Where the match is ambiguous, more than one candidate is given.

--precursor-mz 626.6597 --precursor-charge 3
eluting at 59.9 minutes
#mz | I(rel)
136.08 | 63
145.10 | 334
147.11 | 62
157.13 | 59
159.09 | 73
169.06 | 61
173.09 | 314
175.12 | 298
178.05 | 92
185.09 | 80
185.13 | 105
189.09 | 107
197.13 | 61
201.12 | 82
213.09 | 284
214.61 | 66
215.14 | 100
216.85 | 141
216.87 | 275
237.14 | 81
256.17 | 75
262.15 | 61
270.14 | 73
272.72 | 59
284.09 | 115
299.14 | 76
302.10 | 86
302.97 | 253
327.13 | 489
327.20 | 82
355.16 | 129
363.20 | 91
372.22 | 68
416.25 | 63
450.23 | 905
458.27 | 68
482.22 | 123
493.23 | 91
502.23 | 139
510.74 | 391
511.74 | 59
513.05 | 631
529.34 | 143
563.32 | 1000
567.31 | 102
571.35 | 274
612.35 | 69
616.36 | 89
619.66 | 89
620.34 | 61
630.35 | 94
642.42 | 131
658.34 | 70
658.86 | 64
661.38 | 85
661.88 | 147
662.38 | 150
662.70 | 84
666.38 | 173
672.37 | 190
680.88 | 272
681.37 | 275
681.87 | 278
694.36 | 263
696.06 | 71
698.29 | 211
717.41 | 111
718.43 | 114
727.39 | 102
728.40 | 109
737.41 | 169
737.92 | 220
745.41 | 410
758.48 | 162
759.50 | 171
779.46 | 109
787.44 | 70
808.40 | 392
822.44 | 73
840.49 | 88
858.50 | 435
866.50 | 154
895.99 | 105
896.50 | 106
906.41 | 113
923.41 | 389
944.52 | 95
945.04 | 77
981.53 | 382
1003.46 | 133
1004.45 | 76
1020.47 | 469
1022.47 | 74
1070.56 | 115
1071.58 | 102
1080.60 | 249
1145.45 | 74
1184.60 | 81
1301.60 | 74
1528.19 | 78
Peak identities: {"y1": 175.12, "y2": 262.15, "y3": 363.20, "y4": 450.23, "y5": 563.32, "y6": 694.36, "y7": 808.40, "y9": 1020.47, "y9++": 510.74, "b2": 189.09, "b4": 416.25, "b5": 529.34, "b6": 616.36, "b7": 745.41, "b8": 858.50, "b12++": 658.34, "y8-NH3": 906.41, "y9-NH3": 1003.46, "y9-NH3++": 502.23, "b3-H2O": 270.14, "b5-H2O++": 256.17, "b7-H2O": 727.39, "b8-H2O": 840.49, "a7": 717.41, "internal PDN": 327.13}
Peptide: STVKISELPDNMLSTSR, very strong, 99%
Modifications: none | Chemical formula: C78H136N22O29S | Mass error: +0.4 ppm | Source protein: MAX gene-associated protein (MGA, Q8IWI9) | Location: 479-495 | Measured neutral mass: 1876.957 Da

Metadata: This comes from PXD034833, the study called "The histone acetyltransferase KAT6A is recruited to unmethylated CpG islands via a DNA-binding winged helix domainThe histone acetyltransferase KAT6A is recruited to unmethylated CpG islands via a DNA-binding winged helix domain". Species: Homo sapiens. Sample conditions: strain: HEK293; material: cells; extract: FLAG immunoprecipitation. The peptides result from digestion with trypsin. Peptides were fragmented with HCD and the spectra were recorded on Q Exactive HF.